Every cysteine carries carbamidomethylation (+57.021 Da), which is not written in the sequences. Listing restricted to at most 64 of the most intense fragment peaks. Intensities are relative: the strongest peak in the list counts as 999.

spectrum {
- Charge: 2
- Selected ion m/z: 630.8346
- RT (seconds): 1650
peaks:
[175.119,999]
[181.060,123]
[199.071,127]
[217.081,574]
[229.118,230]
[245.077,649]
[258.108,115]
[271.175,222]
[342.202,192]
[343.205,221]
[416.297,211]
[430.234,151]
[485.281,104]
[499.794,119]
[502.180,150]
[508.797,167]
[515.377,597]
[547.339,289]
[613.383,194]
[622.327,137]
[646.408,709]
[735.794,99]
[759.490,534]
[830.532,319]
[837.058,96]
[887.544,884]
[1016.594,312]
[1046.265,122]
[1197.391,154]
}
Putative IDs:
  DEEGAIVMLKR (confidence 99%)
Formula: C53H93N15O18S
Precursor error: +0.2 ppm
Backbone bonds with an ion: 8 of 10
Peaks accounted for:
ion	m/z
y1	175.119
a2	217.081
b2	245.077
EGA internal	258.108
y3	416.297
y9-H2O++	499.794
b5	502.180
y9++	508.797
y4	547.339
parent-NH3++	622.327
y5	646.408
y6	759.490
y7	830.532
y8	887.544
y9	1016.594

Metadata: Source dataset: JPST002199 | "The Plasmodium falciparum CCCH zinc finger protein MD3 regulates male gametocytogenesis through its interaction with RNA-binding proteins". Recorded for this sample: organism: Plasmodium falciparum. Proteolysis: trypsin. Fragmentation used: HCD.